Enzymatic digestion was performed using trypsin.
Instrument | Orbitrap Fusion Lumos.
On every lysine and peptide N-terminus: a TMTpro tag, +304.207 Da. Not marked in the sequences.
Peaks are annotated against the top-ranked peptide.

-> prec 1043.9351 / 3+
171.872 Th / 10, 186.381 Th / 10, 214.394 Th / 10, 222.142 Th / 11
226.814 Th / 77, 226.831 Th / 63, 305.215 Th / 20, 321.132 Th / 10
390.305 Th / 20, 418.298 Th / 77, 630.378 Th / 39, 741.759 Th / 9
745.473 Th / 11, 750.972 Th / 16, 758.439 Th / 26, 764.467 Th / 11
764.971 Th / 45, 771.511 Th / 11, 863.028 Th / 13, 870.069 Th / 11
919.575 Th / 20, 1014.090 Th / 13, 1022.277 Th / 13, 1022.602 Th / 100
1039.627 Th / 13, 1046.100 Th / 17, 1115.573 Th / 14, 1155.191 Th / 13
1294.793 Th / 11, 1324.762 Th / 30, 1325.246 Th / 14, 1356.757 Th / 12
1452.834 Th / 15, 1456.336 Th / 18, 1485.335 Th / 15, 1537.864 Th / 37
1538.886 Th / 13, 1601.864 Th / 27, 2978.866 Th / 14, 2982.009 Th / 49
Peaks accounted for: 1022.602 precursor-CH4SO^3+, 418.298 b1, 764.971 b9^2+, 630.378 b3, 1537.864 y16-CH4SO, 1324.762 y24-CH4SO^2+, 1601.864 y16, 758.439 b4, 305.215 intact tag, 919.575 b12^2+, 390.305 a1, 1046.100 y18^2+, 863.028 b11^2+, 1356.757 y24^2+
Assignment: LPDQPLAGKPVLIQTSSM[Oxidation]GVIGGAR
Confidence: 90%
Molecular formula: C126[13C]14H239N33[15N]4O40S
Calculated monoisotopic mass: 3128.7877 Da
Matched intensity: 50%
Bond coverage: 7 of 24
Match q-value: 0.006